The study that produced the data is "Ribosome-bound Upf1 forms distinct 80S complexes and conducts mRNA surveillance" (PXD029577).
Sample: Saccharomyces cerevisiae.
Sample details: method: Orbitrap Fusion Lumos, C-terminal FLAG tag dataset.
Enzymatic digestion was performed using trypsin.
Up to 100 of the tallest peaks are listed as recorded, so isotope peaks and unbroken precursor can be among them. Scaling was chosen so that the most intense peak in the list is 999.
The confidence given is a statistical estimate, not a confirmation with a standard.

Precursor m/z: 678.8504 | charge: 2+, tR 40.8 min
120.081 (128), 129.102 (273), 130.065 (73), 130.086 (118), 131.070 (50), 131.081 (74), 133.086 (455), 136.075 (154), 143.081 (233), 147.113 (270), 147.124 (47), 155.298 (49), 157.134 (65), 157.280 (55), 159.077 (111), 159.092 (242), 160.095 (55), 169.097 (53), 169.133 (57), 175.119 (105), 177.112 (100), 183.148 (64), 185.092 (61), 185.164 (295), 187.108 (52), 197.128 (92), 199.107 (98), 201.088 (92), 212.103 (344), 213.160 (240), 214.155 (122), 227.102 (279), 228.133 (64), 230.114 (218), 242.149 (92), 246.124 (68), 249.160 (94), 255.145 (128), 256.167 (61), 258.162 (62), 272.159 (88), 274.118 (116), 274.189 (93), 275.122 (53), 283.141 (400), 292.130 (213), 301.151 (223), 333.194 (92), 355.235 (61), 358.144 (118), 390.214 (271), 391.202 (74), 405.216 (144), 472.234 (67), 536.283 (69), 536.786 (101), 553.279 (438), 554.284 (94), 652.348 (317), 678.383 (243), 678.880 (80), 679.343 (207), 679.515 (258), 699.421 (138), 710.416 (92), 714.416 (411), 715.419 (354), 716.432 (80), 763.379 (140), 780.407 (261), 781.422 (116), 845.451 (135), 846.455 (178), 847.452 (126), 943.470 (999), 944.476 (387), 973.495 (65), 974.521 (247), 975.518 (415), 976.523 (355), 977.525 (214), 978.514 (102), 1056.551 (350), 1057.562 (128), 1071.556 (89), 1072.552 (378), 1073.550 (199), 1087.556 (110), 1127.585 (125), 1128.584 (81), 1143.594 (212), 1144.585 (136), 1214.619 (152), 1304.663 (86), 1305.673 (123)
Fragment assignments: 129.102 is y(1)-18, 130.086 is y(1)-17, 131.081 is internal-AS-28, 136.075 is immonium Y, 143.081 is b(2), 147.113 is y(1), 159.077 is internal-AS, 159.092 is immonium W, 160.095 is immonium W M+1, 212.103 is b(3)-18, 228.133 is internal-QV, 230.114 is b(3), 272.159 is internal-SAI, 283.141 is b(4)-18, 292.130 is internal-YQ, 301.151 is b(4), 333.194 is y(2), 390.214 is y(3), 405.216 is internal-IYQ, 472.234 is y(7)^2, 553.279 is y(4), 554.284 is y(4) M+1, 652.348 is y(5), 763.379 is y(6)-17, 780.407 is y(6), 943.470 is y(7), 944.476 is y(7) M+1, 1056.551 is y(8), 1057.562 is y(8) M+1, 1127.585 is y(9), 1128.584 is y(9) M+1, 1214.619 is y(10)
Matches:
- AASAIYQVYGWK (0.99)
Mods: none; Calculated mass: 1355.6874 Da; Backbone bonds with an ion: 10 of 11; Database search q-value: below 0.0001; Protein match: Mitochondrial RNA-splicing protein MRS3 (MRS3, P10566); Location: 269-280; Organism: Saccharomyces cerevisiae